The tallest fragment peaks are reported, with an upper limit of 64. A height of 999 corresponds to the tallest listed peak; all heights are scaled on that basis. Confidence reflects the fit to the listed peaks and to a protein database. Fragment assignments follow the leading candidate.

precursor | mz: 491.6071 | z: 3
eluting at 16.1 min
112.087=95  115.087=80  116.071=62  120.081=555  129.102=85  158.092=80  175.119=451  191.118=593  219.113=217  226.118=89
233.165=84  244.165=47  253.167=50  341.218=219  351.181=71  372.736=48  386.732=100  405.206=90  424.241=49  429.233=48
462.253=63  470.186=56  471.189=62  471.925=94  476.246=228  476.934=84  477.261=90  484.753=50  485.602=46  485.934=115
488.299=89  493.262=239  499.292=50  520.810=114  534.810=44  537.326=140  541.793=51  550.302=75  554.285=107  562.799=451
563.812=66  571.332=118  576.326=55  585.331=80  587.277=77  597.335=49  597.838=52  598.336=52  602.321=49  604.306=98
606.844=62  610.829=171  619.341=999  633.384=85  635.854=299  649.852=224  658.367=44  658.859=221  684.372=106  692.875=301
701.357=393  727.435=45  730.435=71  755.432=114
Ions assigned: 175.119 = y1+ +R | 405.206 = y3+ +TE | 476.246 = y4+ +A | 604.306 = y5+ +Q | 701.357 = y6+ +P | 351.181 = y6++ | 429.233 = y7++ +R | 493.262 = y8++ +Q | 219.113 = b2+ +AF | 488.299 = b4+ +LR | 386.732 = b6++ +QR | 499.292 = b8++ +PQ | 534.810 = b9++ +A | 585.331 = b10++ +T | 649.852 = b11++ +E | 158.092 = y1-NH3+ | 587.277 = y5-NH3+ | 484.753 = y8-NH3++ | 562.799 = y9-NH3++ | 619.341 = y10-NH3++ | 692.875 = y11-NH3++ | 755.432 = b6-NH3+ | 576.326 = b10-H2O++ | 191.118 = a2+ | 485.602 = precursor-H2O+++ | 485.934 = precursor-NH3+++ | 226.118 = internal-PQ | 112.087 = imm R-NH3 | 120.081 = imm F
Putative peptide: AFLRQRPQATER
Probability correct: 99%
PTMs: none
Chemical formula: C63H105N23O18
Bond coverage: 9 of 11
Observed mass: 1471.799 Da
Residues whose order the peaks leave open: A1-F2, L3-R4

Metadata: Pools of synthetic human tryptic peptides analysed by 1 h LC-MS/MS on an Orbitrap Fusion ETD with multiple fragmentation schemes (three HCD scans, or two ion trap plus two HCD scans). Experimental condition: run type: standard. Fragmentation mode: HCD. The sample consists of synthetic peptides.